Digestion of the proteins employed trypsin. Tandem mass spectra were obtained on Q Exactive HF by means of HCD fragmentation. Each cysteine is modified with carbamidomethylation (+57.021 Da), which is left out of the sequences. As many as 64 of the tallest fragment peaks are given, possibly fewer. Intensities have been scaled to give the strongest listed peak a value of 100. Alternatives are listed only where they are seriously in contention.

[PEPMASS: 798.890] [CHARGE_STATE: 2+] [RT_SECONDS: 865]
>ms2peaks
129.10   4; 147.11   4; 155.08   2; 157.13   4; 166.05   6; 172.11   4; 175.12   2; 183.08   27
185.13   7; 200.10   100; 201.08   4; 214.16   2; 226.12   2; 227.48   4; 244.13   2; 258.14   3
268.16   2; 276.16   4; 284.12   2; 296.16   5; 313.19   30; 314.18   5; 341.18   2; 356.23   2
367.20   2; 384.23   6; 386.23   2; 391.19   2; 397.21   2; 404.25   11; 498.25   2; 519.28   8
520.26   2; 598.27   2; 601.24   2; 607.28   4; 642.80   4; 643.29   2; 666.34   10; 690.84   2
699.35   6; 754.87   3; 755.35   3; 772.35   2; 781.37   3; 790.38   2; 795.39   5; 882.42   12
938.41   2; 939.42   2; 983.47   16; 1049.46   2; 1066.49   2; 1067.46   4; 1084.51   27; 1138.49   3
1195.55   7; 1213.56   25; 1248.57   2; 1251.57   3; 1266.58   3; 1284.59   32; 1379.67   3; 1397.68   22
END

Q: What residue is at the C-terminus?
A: Lysine [K].

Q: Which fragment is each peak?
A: 200.10 [b2], 1284.59 [y11], 313.19 [b3], 1084.51 [y9], 183.08 [b2-NH3], 1213.56 [y10], 1397.68 [y12], 983.47 [y8], 882.42 [y7], 404.25 [y3], 666.34 [y5], 519.28 [y4], 185.13 [internal LA], 1195.55 [y10-H2O], 699.35 [y12++], 384.23 [b4], 795.39 [y6], 296.16 [b3-NH3], 147.11 [y1], 172.11 [a2], 157.13 [internal LA-CO], 642.80 [y11++], 276.16 [y2], 129.10 [y1-H2O], 607.28 [y10++], 1266.58 [y11-H2O], 1379.67 [y12-H2O], 258.14 [y2-H2O], 244.13 [internal DK], 367.20 [b4-NH3], 790.38 [precursor-NH3++], 598.27 [y10-H2O++], 356.23 [a4], 690.84 [y12-NH3++]

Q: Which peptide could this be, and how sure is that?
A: AQLAETTSEFDKEK
Probability: 0.99

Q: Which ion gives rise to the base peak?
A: m/z 200.10 corresponds to b2, i.e. the first 2 residues (AQ), charge 1+.

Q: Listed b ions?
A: b2, b3 and b4.